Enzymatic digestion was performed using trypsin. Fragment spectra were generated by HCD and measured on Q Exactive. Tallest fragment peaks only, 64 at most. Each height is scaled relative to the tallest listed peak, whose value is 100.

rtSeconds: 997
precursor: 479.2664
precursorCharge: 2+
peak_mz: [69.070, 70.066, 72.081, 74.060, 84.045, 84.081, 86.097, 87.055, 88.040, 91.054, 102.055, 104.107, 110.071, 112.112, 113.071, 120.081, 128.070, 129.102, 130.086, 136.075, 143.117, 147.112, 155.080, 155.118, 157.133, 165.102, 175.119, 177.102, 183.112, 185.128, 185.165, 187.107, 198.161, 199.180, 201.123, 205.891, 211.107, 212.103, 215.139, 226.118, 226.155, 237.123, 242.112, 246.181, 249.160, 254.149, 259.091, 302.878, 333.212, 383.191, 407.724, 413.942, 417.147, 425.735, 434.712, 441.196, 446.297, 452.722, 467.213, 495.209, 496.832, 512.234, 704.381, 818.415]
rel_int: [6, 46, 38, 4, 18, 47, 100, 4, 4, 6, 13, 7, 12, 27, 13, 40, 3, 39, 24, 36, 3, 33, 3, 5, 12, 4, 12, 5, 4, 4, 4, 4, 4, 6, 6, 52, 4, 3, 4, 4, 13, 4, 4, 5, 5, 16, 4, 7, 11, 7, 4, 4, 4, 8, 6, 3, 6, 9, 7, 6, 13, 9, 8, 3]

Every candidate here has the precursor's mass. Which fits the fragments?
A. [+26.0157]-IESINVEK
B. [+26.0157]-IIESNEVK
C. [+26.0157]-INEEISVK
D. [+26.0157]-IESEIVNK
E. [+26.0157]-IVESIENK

Best fit: C
Matches (b and y ions) = 2 for A, 3 for B, 9 for C, 2 for D and 2 for E.

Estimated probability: 0.90
Peak labels:
imm(V)	72.08
imm(E-H2O)	84.05
imm(K-NH3)	84.08
imm(L/I)	86.10
imm(N)	87.06
imm(E)	102.06
a1	112.11
y1-H2O	129.10
y1-NH3	130.09
y1	147.11
y4-NH3²⁺	215.14
a2	226.16
b2-NH3	237.12
y2	246.18
b2	254.15
y3	333.21
b3	383.19
y4	446.30
b4-NH3	495.21
b4	512.23
y6	704.38
y7	818.42